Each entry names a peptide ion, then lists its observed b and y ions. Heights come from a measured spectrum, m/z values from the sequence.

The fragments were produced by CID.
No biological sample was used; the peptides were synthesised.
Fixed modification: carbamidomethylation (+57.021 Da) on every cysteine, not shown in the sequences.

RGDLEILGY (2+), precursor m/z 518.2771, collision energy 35
182.08 ... 27 "y1+"; 221.62 ... 1 "b4++"; 239.10 ... 59 "y2+"; 352.19 ... 29 "y3+"; 399.23 ... 10 "b7++";
427.74 ... 22 "b8++"; 442.24 ... 2 "b4+"; 465.27 ... 7 "y4+"; 571.28 ... 8 "b5+"; 594.31 ... 1 "y5+";
684.37 ... 43 "b6+"; 797.45 ... 100 "b7+"; 854.47 ... 53 "b8+"

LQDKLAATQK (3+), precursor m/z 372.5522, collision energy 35
147.11 ... 3 "y1+"; 224.13 ... 3 "y4++"; 242.15 ... 19 "b2+"; 243.14 ... 3 "b4++"; 259.65 ... 5 "y5++";
299.68 ... 4 "b5++"; 316.19 ... 6 "y6++"; 335.20 ... 15 "b6++"; 357.18 ... 9 "b3+"; 376.22 ... 1 "y3+";
380.24 ... 3 "y7++"; 437.75 ... 100 "y8++"; 447.26 ... 28 "y4+"; 485.27 ... 9 "b4+"; 501.78 ... 48 "y9++";
518.29 ... 17 "y5+"; 598.36 ... 5 "b5+"; 631.38 ... 3 "y6+"; 669.39 ... 3 "b6+"

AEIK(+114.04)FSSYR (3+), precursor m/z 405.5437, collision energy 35
175.12 ... 4 "y1+"; 201.09 ... 42 "b2+"; 213.11 ... 3 "y3++"; 256.63 ... 12 "y4++"; 278.66 ... 24 "b4++";
314.17 ... 15 "b3+"; 330.16 ... 32 "y5++"; 338.18 ... 29 "y2+"; 352.19 ... 30 "b5++"; 395.71 ... 14 "b6++";
425.21 ... 38 "y3+"; 439.22 ... 3 "b7++"; 451.23 ... 27 "y6++"; 507.77 ... 100 "y7++"; 512.25 ... 43 "y4+";
520.76 ... 1 "b8++"; 556.31 ... 13 "b4+"; 572.29 ... 5 "y8++"; 659.31 ... 16 "y5+"; 703.38 ... 7 "b5+"

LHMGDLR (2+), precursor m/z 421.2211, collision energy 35
175.12 ... 1 "y1+"; 251.15 ... 46 "b2+"; 288.20 ... 100 "y2+"; 364.68 ... 26 "y6++"; 382.19 ... 12 "b3+";
403.23 ... 23 "y3+"; 460.25 ... 13 "y4+"; 554.24 ... 80 "b5+"; 591.29 ... 63 "y5+"

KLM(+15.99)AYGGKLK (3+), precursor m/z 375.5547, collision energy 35
130.60 ... 7 "y2++"; 147.11 ... 8 "y1+"; 195.11 ... 2 "b3++"; 223.16 ... 6 "y4++"; 242.19 ... 3 "b2+";
251.67 ... 30 "y5++"; 260.20 ... 5 "y2+"; 312.16 ... 10 "b5++"; 333.20 ... 22 "y6++"; 340.68 ... 13 "b6++";
368.72 ... 6 "y7++"; 369.19 ... 24 "b7++"; 388.29 ... 4 "y3+"; 389.22 ... 7 "b3+"; 433.23 ... 4 "b8++";
442.24 ... 14 "y8++"; 445.31 ... 21 "y4+"; 460.26 ... 65 "b4+"; 489.78 ... 10 "b9++"; 498.78 ... 55 "y9++";
502.33 ... 100 "y5+"; 623.32 ... 11 "b5+"; 665.40 ... 4 "y6+"; 736.44 ... 4 "y7+"; 737.37 ... 3 "b7+"

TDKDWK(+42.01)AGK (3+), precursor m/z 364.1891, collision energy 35
138.09 ... 1 "y3++"; 147.11 ... 10 "y1+"; 173.09 ... 5 "b3++"; 204.13 ... 13 "y2+"; 217.08 ... 15 "b2+";
223.14 ... 2 "y4++"; 230.61 ... 2 "b4++"; 275.17 ... 65 "y3+"; 316.18 ... 16 "y5++"; 323.65 ... 11 "b5++";
345.18 ... 20 "b3+"; 373.70 ... 4 "y6++"; 408.70 ... 32 "b6++"; 437.74 ... 60 "y7++"; 444.22 ... 5 "b7++";
445.28 ... 15 "y4+"; 460.20 ... 15 "b4+"; 472.73 ... 12 "b8++"; 495.26 ... 100 "y8++"; 631.36 ... 5 "y5+";
646.28 ... 4 "b5+"; 746.38 ... 2 "y6+"; 816.39 ... 3 "b6+"

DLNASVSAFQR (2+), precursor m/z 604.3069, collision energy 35
175.12 ... 5 "y1+"; 229.12 ... 7 "b2+"; 303.18 ... 17 "y2+"; 304.66 ... 1 "y5++"; 343.16 ... 22 "b3+";
354.20 ... 2 "y6++"; 397.71 ... 3 "y7++"; 414.20 ... 52 "b4+"; 433.23 ... 5 "y8++"; 450.25 ... 46 "y3+";
490.25 ... 39 "y9++"; 501.23 ... 25 "b5+"; 521.28 ... 43 "y4+"; 546.79 ... 4 "y10++"; 608.32 ... 37 "y5+";
687.33 ... 22 "b7+"; 707.38 ... 56 "y6+"; 758.37 ... 13 "b8+"; 794.42 ... 100 "y7+"; 865.45 ... 27 "y8+";
905.44 ... 13 "b9+"; 979.50 ... 22 "y9+"; 1033.49 ... 13 "b10+"

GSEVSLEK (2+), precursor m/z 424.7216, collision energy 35
145.06 ... 18 "b2+"; 147.11 ... 12 "y1+"; 274.10 ... 27 "b3+"; 276.16 ... 15 "y2+"; 352.69 ... 30 "y6++";
373.17 ... 42 "b4+"; 389.24 ... 18 "y3+"; 396.21 ... 15 "y7++"; 460.20 ... 6 "b5+"; 476.27 ... 85 "y4+";
573.29 ... 9 "b6+"; 575.34 ... 100 "y5+"; 702.33 ... 21 "b7+"; 704.38 ... 94 "y6+"

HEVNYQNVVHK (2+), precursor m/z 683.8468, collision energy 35
267.11 ... 35 "b2+"; 284.17 ... 15 "y2+"; 298.68 ... 2 "y5++"; 366.18 ... 10 "b3+"; 383.24 ... 9 "y3+";
443.20 ... 5 "b7++"; 480.22 ... 11 "b4+"; 482.31 ... 8 "y4+"; 492.73 ... 3 "b8++"; 501.26 ... 2 "y8++";
542.26 ... 5 "b9++"; 550.80 ... 2 "y9++"; 596.35 ... 19 "y5+"; 610.79 ... 62 "b10++"; 615.32 ... 19 "y10++";
643.28 ... 16 "b5+"; 724.41 ... 14 "y6+"; 771.34 ... 14 "b6+"; 885.38 ... 11 "b7+"; 887.47 ... 17 "y7+";
984.45 ... 31 "b8+"; 1001.52 ... 45 "y8+"; 1083.52 ... 80 "b9+"; 1100.58 ... 100 "y9+"; 1220.58 ... 10 "b10+";
1229.63 ... 16 "y10+"

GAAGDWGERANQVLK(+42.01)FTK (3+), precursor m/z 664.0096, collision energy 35
200.10 ... 2 "b3+"; 248.16 ... 2 "y2+"; 257.12 ... 2 "b4+"; 283.17 ... 2 "y4++"; 372.15 ... 11 "b5+";
389.25 ... 1 "y6++"; 395.23 ... 10 "y3+"; 450.70 ... 3 "b9++"; 453.28 ... 2 "y7++"; 486.22 ... 6 "b10++";
510.30 ... 4 "y8++"; 543.24 ... 16 "b11++"; 545.82 ... 3 "y9++"; 558.23 ... 20 "b6+"; 565.33 ... 18 "y4+";
607.27 ... 33 "b12++"; 615.25 ... 19 "b7+"; 623.87 ... 12 "y10++"; 656.81 ... 15 "b13++"; 678.42 ... 51 "y5+";
688.39 ... 10 "y11++"; 713.35 ... 10 "b14++"; 716.90 ... 65 "y12++"; 744.29 ... 4 "b8+"; 777.49 ... 30 "y6+";
798.40 ... 16 "b15++"; 809.94 ... 87 "y13++"; 867.45 ... 26 "y14++"; 871.93 ... 11 "b16++"; 895.96 ... 100 "y15++";
900.40 ... 4 "b9+"; 905.55 ... 12 "y7+"; 922.46 ... 26 "b17++"; 931.48 ... 74 "y16++"; 971.43 ... 4 "b10+";
1019.59 ... 6 "y8+"; 1085.48 ... 4 "b11+"; 1090.63 ... 2 "y9+"

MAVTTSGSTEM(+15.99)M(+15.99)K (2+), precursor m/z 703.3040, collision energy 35
203.08 ... 5 "b2+"; 294.15 ... 7 "y2+"; 302.15 ... 25 "b3+"; 403.20 ... 15 "b4+"; 441.18 ... 27 "y3+";
502.21 ... 8 "y9++"; 504.25 ... 12 "b5+"; 552.73 ... 20 "y10++"; 570.23 ... 22 "y4+"; 591.28 ... 15 "b6+";
602.27 ... 53 "y11++"; 637.78 ... 8 "y12++"; 648.30 ... 7 "b7+"; 671.27 ... 81 "y5+"; 735.33 ... 5 "b8+";
758.31 ... 31 "y6+"; 815.33 ... 93 "y7+"; 836.38 ... 5 "b9+"; 902.36 ... 100 "y8+"; 965.42 ... 14 "b10+";
1003.41 ... 63 "y9+"; 1104.45 ... 83 "y10+"; 1112.46 ... 7 "b11+"; 1203.52 ... 10 "y11+"; 1259.50 ... 8 "b12+"

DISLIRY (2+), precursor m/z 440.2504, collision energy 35
182.08 ... 13 "y1+"; 229.12 ... 32 "b2+"; 316.15 ... 6 "b3+"; 326.19 ... 2 "y5++"; 338.18 ... 8 "y2+";
349.71 ... 5 "b6++"; 382.74 ... 2 "y6++"; 429.23 ... 6 "b4+"; 451.27 ... 21 "y3+"; 542.32 ... 5 "b5+";
564.35 ... 10 "y4+"; 651.38 ... 100 "y5+"; 698.42 ... 24 "b6+"

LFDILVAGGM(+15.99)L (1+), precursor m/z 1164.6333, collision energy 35
376.19 ... 6 "b3+"; 393.18 ... 1 "y4+"; 464.22 ... 22 "y5+"; 489.27 ... 6 "b4+"; 563.29 ... 30 "y6+";
602.35 ... 11 "b5+"; 676.37 ... 19 "y7+"; 701.42 ... 50 "b6+"; 772.46 ... 52 "b7+"; 789.45 ... 6 "y8+";
829.48 ... 25 "b8+"; 886.50 ... 45 "b9+"; 904.48 ... 5 "y9+"; 1033.54 ... 100 "b10+"